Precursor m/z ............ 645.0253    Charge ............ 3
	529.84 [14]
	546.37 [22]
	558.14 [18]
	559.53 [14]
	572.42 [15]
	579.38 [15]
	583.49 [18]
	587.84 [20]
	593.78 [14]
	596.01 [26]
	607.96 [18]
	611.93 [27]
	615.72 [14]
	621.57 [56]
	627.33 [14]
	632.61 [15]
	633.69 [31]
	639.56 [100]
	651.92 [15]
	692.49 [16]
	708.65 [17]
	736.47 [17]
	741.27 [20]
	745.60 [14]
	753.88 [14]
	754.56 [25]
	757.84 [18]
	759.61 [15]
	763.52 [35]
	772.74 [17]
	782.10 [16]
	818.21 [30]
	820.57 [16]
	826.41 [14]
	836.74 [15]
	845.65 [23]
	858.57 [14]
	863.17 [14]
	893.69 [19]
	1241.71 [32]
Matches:
1) ANIKHKPGGGDVKIENQK [near certain]
Chemical formula: C83H141N27O26
Mass error: -0.0 ppm
Explained intensity: 31%
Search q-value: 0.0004
Protein: Microtubule-associated protein (LOC110082539, A0ABM5GME4)
Location: 2435-2452
Taxon: Pogona vitticeps
Observed mass: 1932.054 Da
Order taken from the database: A1-N2, H5-K6, P7-D11, E15-K18
Peak assignments: 546.37 (b5-H2O) | 583.49 (y16+++) | 587.84 (b12++) | 621.57 (y12++ or y17+++) | 651.92 (b13++) | 692.49 (b6) | 708.65 (b14++) | 753.88 (y14++) | 759.61 (y6) | 818.21 (y15++) | 858.57 (y7) | 1241.71 (y12)

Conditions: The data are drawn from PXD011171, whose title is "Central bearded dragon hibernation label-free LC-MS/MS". Species sampled: Pogona vitticeps. Proteins were subjected to digestion with trypsin. Acquired on Orbitrap Fusion Lumos. Fragment m/z values are accurate only to about 0.5.